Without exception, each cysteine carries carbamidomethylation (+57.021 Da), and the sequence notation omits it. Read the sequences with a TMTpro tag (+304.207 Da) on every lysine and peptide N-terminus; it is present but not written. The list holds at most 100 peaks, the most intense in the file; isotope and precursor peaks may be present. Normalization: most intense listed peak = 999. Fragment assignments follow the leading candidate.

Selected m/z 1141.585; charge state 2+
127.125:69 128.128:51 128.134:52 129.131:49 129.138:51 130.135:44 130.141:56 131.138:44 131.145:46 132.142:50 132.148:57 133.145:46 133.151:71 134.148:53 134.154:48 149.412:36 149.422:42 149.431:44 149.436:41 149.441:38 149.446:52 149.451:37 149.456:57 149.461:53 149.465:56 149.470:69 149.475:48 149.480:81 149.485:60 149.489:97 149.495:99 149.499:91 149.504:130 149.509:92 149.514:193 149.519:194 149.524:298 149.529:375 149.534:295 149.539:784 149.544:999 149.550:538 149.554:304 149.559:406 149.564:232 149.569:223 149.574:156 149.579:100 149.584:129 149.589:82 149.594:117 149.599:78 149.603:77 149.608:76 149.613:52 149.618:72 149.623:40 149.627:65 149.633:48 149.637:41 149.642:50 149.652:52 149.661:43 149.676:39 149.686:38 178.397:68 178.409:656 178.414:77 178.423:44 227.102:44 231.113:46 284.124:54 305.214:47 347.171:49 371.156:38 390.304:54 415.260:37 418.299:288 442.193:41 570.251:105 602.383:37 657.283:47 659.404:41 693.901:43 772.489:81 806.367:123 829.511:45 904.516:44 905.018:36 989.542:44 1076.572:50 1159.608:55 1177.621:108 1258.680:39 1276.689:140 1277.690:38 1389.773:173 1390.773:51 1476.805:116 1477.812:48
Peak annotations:
  806.37 y8
  418.30 b1
  602.38 b3
  659.40 b4
  772.49 b5
  829.51 b6
  989.54 b7
  1076.57 b8
  1177.62 b9
  1276.69 b10
  1389.77 b11
  1476.81 b12
  347.17 y3-H2O
  1159.61 b9-H2O
  1258.68 b10-H2O
  390.30 a1
  305.21 cleaved tag
  127.13 tag reporter
  128.13 tag reporter
  128.13 tag reporter
  129.13 tag reporter
  129.14 tag reporter
  130.14 tag reporter
  130.14 tag reporter
  131.14 tag reporter
  131.15 tag reporter
  132.14 tag reporter
  132.15 tag reporter
  133.15 tag reporter
  133.15 tag reporter
  134.15 tag reporter
  134.15 tag reporter
  1277.69 b10 isotope
  1390.77 b11 isotope
  1477.81 b12 isotope
Proposed sequence: LPSGLGCSTVLSPEGSAQFA
Estimated probability: 90%
Could also be: none found
Modifications: only the fixed ones
Elemental formula: C93[13C]7H161N23[15N]2O33S
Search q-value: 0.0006
Organism: Homo sapiens
Measured neutral mass: 2281.155 Da
Residues whose order the peaks leave open: P2-S3, P13-A20

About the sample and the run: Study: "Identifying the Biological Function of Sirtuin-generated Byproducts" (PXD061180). Species: Homo sapiens. The sample: strain: HCT116; material: cell lysate; extract: soluble fraction after 48-58 °C heat gradient; multiplexed treatments: water control, O-acetyl-ADP-ribose, ADP-ribose, nicotinamide, NAD, AMP (1 mM each). The proteins underwent trypsin digestion. For these measurements the instrument was Orbitrap Fusion Lumos and fragmentation was done by HCD.